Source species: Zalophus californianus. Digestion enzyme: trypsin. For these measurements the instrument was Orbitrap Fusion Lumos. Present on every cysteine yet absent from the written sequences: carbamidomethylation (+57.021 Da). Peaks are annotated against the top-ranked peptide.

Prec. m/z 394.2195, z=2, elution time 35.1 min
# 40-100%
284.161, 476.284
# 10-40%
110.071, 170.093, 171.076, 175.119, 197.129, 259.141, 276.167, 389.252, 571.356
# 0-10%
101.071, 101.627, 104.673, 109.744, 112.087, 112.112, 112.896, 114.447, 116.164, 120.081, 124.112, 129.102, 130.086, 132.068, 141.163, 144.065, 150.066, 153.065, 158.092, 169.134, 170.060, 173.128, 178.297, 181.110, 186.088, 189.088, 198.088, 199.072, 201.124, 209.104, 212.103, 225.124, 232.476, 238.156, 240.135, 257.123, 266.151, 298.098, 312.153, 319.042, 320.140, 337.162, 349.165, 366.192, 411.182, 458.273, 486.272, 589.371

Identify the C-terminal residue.
Arginine, written R.

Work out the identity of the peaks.
m/z 175.119: y1
m/z 276.167: y2
m/z 389.252: y3
m/z 476.284: y4
m/z 589.371: y5
m/z 199.072: b2
m/z 312.153: b3
m/z 158.092: y1-NH3
m/z 259.141: y2-NH3
m/z 458.273: y4-H2O
m/z 571.356: y5-H2O
m/z 171.076: a2
m/z 284.161: a3
m/z 173.128: int(SL-CO)
m/z 201.124: int(SL)
m/z 101.071: immonium Q
m/z 112.087: immonium R-NH3

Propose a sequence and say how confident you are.
[Gln->pyro-Glu]-QSLSLTR
Probability: 99%
Competing matches: none found

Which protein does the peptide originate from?
Kinesin-like protein (KIFC2, A0A6J2DQF0), residues 245 to 251.